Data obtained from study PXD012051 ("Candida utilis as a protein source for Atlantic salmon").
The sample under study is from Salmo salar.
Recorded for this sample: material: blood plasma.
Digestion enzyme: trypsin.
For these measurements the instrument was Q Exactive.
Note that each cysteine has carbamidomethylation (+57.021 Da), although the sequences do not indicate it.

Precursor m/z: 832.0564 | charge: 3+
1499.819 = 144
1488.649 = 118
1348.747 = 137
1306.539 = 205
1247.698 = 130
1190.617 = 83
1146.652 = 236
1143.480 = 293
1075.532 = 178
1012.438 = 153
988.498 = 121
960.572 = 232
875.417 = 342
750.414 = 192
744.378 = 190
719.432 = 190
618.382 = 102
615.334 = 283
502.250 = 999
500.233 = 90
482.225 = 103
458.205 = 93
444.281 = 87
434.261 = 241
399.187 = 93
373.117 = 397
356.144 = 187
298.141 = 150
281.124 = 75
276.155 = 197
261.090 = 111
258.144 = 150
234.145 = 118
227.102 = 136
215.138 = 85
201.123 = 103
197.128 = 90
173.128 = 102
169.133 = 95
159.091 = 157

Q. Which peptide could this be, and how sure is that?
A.
1) SEGLMLHEDMYLSLMELPEEK 99%

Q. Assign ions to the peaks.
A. 173.128 -> internal-LS-CO, 201.123 -> internal-LS, 227.102 -> internal-PE, 258.144 -> y2-H2O, 261.090 -> internal-ME, 276.155 -> y2, 356.144 -> internal-PEE, 502.250 -> y4, 615.334 -> y5, 744.378 -> y6, 875.417 -> y7, 988.498 -> y8, 1012.438 -> b9, 1075.532 -> y9, 1143.480 -> b10, 1306.539 -> b11, 1488.649 -> b13-H2O
Another precursor seems to contribute: DSITTWQITAISLSK/2 at m/z 832.45, with 234.145 -> y2, 434.261 -> y4, 618.382 -> y6, 719.432 -> y7, 960.572 -> y9, 1146.652 -> y10, 1247.698 -> y11, 1348.747 -> y12